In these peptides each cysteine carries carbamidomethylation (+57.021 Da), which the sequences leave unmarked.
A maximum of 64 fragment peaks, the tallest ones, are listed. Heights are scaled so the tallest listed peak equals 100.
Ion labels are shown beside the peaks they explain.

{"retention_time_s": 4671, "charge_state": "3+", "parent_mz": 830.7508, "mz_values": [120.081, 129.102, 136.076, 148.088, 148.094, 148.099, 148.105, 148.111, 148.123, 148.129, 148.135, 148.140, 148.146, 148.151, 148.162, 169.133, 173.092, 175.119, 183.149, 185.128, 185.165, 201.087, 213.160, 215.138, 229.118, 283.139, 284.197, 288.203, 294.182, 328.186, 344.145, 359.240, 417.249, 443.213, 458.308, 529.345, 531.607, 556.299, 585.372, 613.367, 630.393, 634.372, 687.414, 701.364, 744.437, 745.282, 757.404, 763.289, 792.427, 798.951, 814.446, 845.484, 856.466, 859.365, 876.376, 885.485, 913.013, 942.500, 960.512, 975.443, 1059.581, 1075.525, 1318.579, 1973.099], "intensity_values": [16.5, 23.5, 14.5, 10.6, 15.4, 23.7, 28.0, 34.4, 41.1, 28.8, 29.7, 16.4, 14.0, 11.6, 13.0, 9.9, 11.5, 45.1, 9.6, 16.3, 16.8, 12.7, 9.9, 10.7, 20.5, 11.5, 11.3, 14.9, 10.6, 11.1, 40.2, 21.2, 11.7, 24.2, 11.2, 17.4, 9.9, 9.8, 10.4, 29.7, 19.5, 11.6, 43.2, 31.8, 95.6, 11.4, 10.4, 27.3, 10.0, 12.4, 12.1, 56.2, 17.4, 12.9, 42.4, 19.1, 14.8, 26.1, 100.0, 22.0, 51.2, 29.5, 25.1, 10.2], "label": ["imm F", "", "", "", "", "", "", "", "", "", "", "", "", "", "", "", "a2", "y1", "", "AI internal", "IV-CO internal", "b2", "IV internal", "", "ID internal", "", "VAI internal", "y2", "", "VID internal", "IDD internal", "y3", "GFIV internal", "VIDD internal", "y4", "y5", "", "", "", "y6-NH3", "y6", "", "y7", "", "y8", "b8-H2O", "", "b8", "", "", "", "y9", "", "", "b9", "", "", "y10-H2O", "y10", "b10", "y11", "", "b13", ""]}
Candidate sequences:
#1 AEGDGEGFIVIDDLVDTGGTAVAIR | 0.99
Elemental formula: C107H172N28O40
Monoisotopic mass: 2489.2286 Da
Explained intensity: 60%
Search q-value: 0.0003
Protein's organism: Escherichia coli
Order not fixed by the main ion series: A1-E2, G3-F8, I11-D13

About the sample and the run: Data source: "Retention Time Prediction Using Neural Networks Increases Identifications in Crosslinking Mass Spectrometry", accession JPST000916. Organism of origin: Escherichia coli. Sample details: material: Fanconi anaemia monoubiquitin ligase complex; extract: SCX fractionation; fraction: SCX 25 to 28. Digestion was done with trypsin. Instrument used: Q Exactive.